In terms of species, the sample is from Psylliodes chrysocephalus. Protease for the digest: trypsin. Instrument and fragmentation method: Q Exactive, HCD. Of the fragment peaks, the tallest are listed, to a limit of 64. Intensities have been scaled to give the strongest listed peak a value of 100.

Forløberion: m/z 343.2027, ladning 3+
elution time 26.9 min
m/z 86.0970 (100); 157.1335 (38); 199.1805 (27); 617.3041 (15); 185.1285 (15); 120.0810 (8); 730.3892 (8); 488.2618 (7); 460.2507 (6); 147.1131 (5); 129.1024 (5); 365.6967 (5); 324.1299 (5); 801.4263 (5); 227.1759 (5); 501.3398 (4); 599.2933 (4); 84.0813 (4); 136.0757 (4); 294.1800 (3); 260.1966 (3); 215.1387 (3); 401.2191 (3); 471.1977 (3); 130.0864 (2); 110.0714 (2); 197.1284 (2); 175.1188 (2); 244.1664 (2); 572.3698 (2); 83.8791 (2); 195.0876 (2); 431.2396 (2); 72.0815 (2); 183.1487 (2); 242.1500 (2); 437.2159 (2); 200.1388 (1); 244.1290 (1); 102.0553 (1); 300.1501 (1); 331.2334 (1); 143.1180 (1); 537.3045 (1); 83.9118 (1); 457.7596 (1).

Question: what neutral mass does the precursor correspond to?
With 1.00728 as the proton mass, (m/z − 1.00728) × 3 = 1026.586 Da.

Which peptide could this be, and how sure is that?
IIALEGHFK - very high

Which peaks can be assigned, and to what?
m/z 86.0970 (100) Imm-L/I; 157.1335 (38) internal IA-CO; 199.1805 (27) a2; 617.3041 (15) y5; 185.1285 (15) internal IA; 120.0810 (8) Imm-F; 730.3892 (8) y6; 488.2618 (7) y4; 460.2507 (6) unassigned; 147.1131 (5) y1; 129.1024 (5) y1-H2O; 365.6967 (5) y6^2; 324.1299 (5) internal EGH; 801.4263 (5) y7; 227.1759 (5) b2; 501.3398 (4) unassigned; 599.2933 (4) y5-H2O; 84.0813 (4) Imm-K-NH3; 136.0757 (4) unassigned; 294.1800 (3) y2; 260.1966 (3) unassigned; 215.1387 (3) unassigned; 401.2191 (3) y7^2; 471.1977 (3) internal EGHF; 130.0864 (2) y1-NH3; 110.0714 (2) Imm-H; 197.1284 (2) unassigned; 175.1188 (2) unassigned; 244.1664 (2) unassigned; 572.3698 (2) unassigned; 83.8791 (2) unassigned; 195.0876 (2) internal GH; 431.2396 (2) y3; 72.0815 (2) unassigned; 183.1487 (2) unassigned; 242.1500 (2) unassigned; 437.2159 (2) internal LEGH; 200.1388 (1) unassigned; 244.1290 (1) unassigned; 102.0553 (1) Imm-E; 300.1501 (1) y5-H2O^2; 331.2334 (1) unassigned; 143.1180 (1) unassigned; 537.3045 (1) unassigned; 83.9118 (1) unassigned; 457.7596 (1) y8^2.

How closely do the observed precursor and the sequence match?
Calculated m/z: 343.2027; error: +0.1 ppm.

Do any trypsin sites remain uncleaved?
None.

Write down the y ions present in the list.
y1, y2, y3, y4, y5, y6, y7 and y8.

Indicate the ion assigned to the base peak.
You are looking at Imm-L/I at m/z 86.0970, which corresponds to the immonium ion of leucine or isoleucine.